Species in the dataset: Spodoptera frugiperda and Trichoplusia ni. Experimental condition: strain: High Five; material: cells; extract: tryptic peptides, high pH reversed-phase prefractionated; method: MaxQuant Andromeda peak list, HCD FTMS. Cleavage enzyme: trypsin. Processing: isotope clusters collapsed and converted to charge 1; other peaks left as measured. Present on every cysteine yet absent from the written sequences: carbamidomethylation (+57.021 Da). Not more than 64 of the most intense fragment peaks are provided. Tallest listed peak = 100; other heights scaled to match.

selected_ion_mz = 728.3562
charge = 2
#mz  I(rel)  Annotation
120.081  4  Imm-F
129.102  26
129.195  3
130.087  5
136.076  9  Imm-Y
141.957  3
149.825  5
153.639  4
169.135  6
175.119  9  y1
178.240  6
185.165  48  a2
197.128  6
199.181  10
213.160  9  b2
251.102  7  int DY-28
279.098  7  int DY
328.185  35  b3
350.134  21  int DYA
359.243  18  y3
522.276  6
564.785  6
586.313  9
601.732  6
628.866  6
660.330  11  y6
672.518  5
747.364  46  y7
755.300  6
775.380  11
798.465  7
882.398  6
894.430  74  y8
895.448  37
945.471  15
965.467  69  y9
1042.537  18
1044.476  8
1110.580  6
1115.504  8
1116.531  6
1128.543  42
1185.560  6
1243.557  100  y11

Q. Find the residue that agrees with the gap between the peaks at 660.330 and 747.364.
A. That is a gap of 87.034, so it matches serine (S) (residue mass 87.032).

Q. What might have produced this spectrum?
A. LVDYAFSADDIAR (0.99)

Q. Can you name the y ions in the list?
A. y1, y3, y6, y7, y8, y9 and y11.